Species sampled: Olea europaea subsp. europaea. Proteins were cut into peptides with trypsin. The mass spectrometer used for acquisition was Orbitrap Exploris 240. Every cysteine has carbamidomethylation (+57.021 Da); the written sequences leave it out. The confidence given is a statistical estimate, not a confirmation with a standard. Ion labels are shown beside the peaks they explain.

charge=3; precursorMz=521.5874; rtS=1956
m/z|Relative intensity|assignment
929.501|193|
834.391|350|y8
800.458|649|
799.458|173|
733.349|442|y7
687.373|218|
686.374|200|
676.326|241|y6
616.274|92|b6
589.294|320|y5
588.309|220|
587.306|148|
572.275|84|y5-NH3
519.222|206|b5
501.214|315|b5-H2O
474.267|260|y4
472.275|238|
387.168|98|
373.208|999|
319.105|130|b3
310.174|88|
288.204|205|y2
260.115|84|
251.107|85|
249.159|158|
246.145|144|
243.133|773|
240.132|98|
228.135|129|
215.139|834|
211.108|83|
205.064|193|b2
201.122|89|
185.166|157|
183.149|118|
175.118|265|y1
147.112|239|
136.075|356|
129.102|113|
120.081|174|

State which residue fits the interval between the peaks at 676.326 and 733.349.
Measured gap 57.023 versus residue mass 57.021: a match to glycine (G).

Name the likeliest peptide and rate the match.
1) M(ox)GNISPLTGSN(deam)GEIR | probable

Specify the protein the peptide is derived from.
Peroxidase (OLEA9_A000730, A0A8S0SYY5), residues 306 to 320 (shared; other genes: 1).

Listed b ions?
b2, b3, b5 and b6.

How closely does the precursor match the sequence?
The computed m/z is 521.5875; the error is therefore -0.2 ppm.

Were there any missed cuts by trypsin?
None were missed.